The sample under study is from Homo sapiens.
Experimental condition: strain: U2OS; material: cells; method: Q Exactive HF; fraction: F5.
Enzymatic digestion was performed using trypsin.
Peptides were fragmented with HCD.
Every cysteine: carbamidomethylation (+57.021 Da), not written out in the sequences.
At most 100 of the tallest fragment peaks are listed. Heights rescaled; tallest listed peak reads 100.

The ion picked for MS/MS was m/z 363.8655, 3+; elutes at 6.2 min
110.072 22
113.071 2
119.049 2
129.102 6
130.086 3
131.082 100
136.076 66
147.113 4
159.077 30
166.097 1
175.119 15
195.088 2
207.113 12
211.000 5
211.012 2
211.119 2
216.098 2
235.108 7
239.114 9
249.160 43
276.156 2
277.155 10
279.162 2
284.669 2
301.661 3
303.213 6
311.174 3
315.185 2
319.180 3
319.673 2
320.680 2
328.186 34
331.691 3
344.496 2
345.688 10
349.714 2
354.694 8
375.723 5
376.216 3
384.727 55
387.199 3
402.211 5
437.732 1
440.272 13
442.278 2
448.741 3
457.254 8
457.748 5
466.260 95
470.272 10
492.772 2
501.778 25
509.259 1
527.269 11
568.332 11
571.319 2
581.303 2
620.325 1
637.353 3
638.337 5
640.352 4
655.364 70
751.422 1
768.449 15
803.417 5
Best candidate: SAYLSQHRK
Match probability: 99%
PTMs: none
Monoisotopic mass: 1088.5727 Da
Bonds covered: 8 of 8
Source protein: Zinc finger protein 572 (ZNF572, Q7Z3I7)
Protein's organism: Homo sapiens
Neutral mass: 1088.575 Da
Residues the ladder does not order: none
Labelled peaks: 147.11 y1+ | 303.21 y2+ | 440.27 y3+ | 568.33 y4+ | 284.67 y4++ | 655.36 y5+ | 328.19 y5++ | 768.45 y6+ | 384.73 y6++ | 466.26 y7++ | 311.17 y7+++ | 501.78 y8++ | 159.08 b2+ | 129.10 y1-H2O+ | 130.09 y1-NH3+ | 276.16 y4-NH3++ | 637.35 y5-H2O+ | 638.34 y5-NH3+ | 319.18 y5-H2O++ | 319.67 y5-NH3++ | 751.42 y6-NH3+ | 375.72 y6-H2O++ | 376.22 y6-NH3++ | 457.25 y7-H2O++ | 457.75 y7-NH3++ | 492.77 y8-H2O++ | 131.08 a2+ | 207.11 int AY-CO | 216.10 int SQ | 235.11 int AY | 249.16 int YL-CO | 277.16 int YL | 509.26 int SQHR | 110.07 Imm-H | 136.08 Imm-Y